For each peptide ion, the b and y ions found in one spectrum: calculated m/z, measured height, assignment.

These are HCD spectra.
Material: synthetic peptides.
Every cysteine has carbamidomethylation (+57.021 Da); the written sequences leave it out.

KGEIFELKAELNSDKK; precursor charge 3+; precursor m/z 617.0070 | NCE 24
- 147.113;33 (y1)
- 186.124;3 (b2)
- 275.208;72 (y2)
- 315.166;5 (b3)
- 417.222;2 (y7^2+)
- 428.250;7 (b4)
- 452.740;12 (y8^2+)
- 473.274;2 (b8^2+)
- 477.267;3 (y4)
- 508.792;13 (b9^2+)
- 516.788;14 (y9^2+)
- 573.330;48 (y10^2+)
- 575.319;6 (b5)
- 591.310;12 (y5)
- 629.856;9 (b11^2+)
- 637.851;3 (y11^2+)
- 686.877;3 (b12^2+)
- 704.361;34 (b6)
- 711.385;14 (y12^2+)
- 767.927;11 (y13^2+)
- 787.907;100 (b14^2+)
- 817.445;28 (b7)
- 832.449;10 (y14^2+)
- 833.436;17 (y7)
- 851.954;32 (b15^2+)
- 860.959;82 (y15^2+)
- 904.473;27 (y8)
- 945.540;7 (b8)
- 1032.568;5 (y9)

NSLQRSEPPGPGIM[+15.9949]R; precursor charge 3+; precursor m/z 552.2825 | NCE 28
- 175.119;2 (y1)
- 202.082;9 (b2)
- 295.160;15 (y5^2+)
- 315.166;5 (b3)
- 372.197;16 (y7^2+)
- 408.204;4 (b7^2+)
- 420.723;100 (y8^2+)
- 456.730;9 (b8^2+)
- 492.260;3 (y4)
- 505.257;3 (b9^2+)
- 533.767;3 (b10^2+)
- 589.313;16 (y5)
- 599.326;2 (b5)
- 606.811;3 (y11^2+)
- 646.334;16 (y6)
- 670.841;17 (y12^2+)
- 686.358;3 (b6)
- 727.383;25 (y13^2+)
- 743.387;36 (y7)
- 770.899;8 (y14^2+)
- 815.401;67 (b7)
- 840.440;14 (y8)
- 912.453;2 (b8)
- 1066.528;4 (b10)

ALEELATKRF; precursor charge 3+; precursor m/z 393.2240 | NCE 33
- 166.086;9 (y1)
- 185.128;13 (b2)
- 276.169;6 (y4^2+)
- 311.687;15 (y5^2+)
- 314.171;1 (b3)
- 322.187;12 (y2)
- 368.229;22 (y6^2+)
- 432.751;7 (y7^2+)
- 443.214;2 (b4)
- 450.282;22 (y3)
- 497.272;9 (y8^2+)
- 551.330;62 (y4)
- 553.814;3 (y9^2+)
- 622.367;100 (y5)
- 735.451;54 (y6)
- 864.494;22 (y7)
- 993.536;6 (y8)

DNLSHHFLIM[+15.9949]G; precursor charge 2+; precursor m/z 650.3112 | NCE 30
- 223.075;100 (y2)
- 230.077;41 (b2)
- 336.159;36 (y3)
- 343.161;8 (b3)
- 352.659;2 (b6^2+)
- 426.193;36 (b7^2+)
- 430.193;3 (b4)
- 449.243;4 (y4)
- 482.735;68 (b8^2+)
- 535.776;2 (y9^2+)
- 539.277;43 (b9^2+)
- 567.252;9 (b5)
- 592.798;3 (y10^2+)
- 596.311;2 (y5)
- 612.795;32 (b10^2+)
- 704.311;25 (b6)
- 733.370;4 (y6)
- 851.379;34 (b7)
- 870.429;6 (y7)
- 957.461;14 (y8)
- 964.464;64 (b8)
- 1070.545;4 (y9)
- 1077.548;41 (b9)